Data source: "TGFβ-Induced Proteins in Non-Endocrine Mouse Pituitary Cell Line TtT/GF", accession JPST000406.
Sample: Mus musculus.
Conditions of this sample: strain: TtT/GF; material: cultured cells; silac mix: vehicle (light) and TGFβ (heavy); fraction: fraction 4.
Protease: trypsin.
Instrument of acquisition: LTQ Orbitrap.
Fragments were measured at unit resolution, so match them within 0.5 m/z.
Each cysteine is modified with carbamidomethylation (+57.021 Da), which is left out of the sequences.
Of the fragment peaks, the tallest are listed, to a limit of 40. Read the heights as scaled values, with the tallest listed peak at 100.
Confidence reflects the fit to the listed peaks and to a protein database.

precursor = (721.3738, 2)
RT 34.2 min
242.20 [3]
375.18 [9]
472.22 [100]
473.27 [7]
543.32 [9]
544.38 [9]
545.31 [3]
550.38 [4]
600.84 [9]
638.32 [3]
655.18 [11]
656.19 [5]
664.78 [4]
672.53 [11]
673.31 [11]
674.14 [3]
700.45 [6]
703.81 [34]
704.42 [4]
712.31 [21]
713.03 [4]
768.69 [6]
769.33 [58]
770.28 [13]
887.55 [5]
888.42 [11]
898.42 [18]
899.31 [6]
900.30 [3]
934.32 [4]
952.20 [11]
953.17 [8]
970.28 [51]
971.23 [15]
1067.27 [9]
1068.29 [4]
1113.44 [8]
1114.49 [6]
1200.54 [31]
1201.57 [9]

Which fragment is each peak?
y4 at 472.22 | y7 at 769.33 | b9 at 970.28 | y11 at 1200.54 | p-H2O 2+ at 712.31 | y8 at 898.42 | b9 isotope at 971.23 | b6 at 673.31 | b6-H2O at 655.18 | y11 isotope at 1201.57 | y3 at 375.18 | y5 at 543.32 | y11 2+ at 600.84 | y10 at 1113.44 | y4 isotope at 473.27 | b8 at 899.31 | y10 isotope at 1114.49 | y12 2+ at 664.78 | b6 isotope at 674.14 | b8 isotope at 900.30 | b2 at 242.20

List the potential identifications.
LQSSQEPEAPPPR[Label:13C(6)] (99%)

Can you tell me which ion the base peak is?
The m/z 472.22 peak is y4, meaning the last 4 residues (PPPR), charge 1+.

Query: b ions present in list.
b2, b6, b8 and b9.

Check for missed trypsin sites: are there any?
Zero.